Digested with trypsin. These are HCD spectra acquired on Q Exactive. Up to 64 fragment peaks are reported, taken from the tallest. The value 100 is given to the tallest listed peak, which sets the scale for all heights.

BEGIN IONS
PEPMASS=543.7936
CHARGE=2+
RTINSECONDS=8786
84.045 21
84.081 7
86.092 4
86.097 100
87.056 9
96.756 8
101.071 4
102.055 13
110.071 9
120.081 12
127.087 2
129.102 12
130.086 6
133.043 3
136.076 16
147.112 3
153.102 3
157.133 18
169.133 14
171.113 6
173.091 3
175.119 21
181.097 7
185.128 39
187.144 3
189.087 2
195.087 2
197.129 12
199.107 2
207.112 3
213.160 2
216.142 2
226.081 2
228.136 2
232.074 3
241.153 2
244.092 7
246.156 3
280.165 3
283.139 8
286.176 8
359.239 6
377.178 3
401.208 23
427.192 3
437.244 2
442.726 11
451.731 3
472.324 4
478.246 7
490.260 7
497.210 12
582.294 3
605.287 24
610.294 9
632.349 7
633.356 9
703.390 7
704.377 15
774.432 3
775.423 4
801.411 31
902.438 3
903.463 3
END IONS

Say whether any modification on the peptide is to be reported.
Nope.

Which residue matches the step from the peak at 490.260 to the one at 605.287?
The difference is 115.027, which corresponds to aspartate (D), residue mass 115.027.

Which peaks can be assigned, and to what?
175.12: y1+ +R
377.18: y3+ +SD
490.26: y4+ +L
605.29: y5+ +D
801.41: y7+ +PV
401.21: y7++
451.73: y8++ +T
185.13: b2+ +LA
286.18: b3+ +T
442.73: y8-H2O++
478.25: y9-H2O++
157.13: a2+
169.13: internal PV-CO
171.11: internal TP-CO
173.09: internal AT
181.10: internal TP-H2O
197.13: internal PV
199.11: internal TP
86.10: immonium L/I

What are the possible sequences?
LATPVDLSDR (confidence 99%)
Probably mixed in: HGSTNINEAAC[+57.0215]LLAR (3+), giving b2+ 195.09, y2+ 246.16, y3+ 359.24, y4+ 472.32, b5+ 497.21, b6+ 610.29, y6+ 703.39, y7+ 774.43